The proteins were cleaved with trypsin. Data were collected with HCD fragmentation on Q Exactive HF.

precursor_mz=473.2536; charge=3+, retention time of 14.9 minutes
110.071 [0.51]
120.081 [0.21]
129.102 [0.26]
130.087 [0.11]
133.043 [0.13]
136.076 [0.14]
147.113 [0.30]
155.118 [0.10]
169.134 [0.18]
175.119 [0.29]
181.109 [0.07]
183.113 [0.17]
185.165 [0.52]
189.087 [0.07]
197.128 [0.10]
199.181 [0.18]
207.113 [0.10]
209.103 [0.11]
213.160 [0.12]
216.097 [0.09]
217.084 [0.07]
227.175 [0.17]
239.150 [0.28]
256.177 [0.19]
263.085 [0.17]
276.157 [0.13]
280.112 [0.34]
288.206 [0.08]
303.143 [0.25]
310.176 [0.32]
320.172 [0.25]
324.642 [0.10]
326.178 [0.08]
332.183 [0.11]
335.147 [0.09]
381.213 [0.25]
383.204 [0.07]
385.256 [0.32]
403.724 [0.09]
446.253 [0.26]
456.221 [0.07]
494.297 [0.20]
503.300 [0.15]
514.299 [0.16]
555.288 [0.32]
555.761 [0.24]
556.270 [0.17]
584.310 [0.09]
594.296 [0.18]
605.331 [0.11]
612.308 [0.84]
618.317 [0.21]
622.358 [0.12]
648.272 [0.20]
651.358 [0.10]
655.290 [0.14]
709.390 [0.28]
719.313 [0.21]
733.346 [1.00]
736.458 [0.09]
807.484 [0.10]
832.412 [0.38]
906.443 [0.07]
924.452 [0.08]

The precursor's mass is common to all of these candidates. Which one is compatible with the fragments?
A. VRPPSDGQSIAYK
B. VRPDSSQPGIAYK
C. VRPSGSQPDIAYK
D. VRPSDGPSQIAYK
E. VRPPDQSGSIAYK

D, peptide VRPSDGPSQIAYK.

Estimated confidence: secure
Interpreted peaks: y1 (147.113), y2 (310.176), y3 (381.213), y4 (494.297), y5 (622.358), y6 (709.390), y7^2 (403.724), b2 (256.177), b5 (555.288), b6 (612.308), b9 (924.452), y1-H2O (129.102), y1-NH3 (130.087), y5-NH3 (605.331), b2-NH3 (239.150), b2-NH3^2 (120.081), b6-H2O (594.296), b9-H2O (906.443), internal RPSD (456.221), imm Y (136.076)